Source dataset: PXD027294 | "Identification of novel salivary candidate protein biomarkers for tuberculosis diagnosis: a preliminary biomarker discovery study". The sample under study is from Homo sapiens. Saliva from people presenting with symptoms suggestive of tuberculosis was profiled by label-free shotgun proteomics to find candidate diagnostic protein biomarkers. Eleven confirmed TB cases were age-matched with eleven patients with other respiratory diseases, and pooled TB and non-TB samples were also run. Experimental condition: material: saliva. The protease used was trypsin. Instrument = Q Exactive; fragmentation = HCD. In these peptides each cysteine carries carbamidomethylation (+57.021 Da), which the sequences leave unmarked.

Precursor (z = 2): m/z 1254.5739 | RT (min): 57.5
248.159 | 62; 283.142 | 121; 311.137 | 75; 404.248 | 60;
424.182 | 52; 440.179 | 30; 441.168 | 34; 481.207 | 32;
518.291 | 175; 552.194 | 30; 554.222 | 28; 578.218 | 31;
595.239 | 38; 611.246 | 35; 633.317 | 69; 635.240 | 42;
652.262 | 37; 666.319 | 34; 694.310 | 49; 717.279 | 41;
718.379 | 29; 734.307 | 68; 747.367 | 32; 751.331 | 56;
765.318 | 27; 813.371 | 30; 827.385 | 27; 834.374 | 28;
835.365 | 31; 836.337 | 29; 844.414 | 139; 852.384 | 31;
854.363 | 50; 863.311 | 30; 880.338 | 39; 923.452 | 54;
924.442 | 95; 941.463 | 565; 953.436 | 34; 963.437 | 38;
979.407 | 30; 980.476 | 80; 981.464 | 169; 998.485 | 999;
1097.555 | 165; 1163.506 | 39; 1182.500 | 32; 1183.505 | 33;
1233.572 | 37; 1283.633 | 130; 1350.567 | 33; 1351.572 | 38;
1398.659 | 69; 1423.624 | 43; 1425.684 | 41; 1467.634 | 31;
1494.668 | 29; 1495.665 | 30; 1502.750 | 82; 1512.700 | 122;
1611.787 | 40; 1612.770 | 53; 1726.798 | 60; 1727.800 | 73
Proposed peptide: unassigned
Observed mass: 2507.133 Da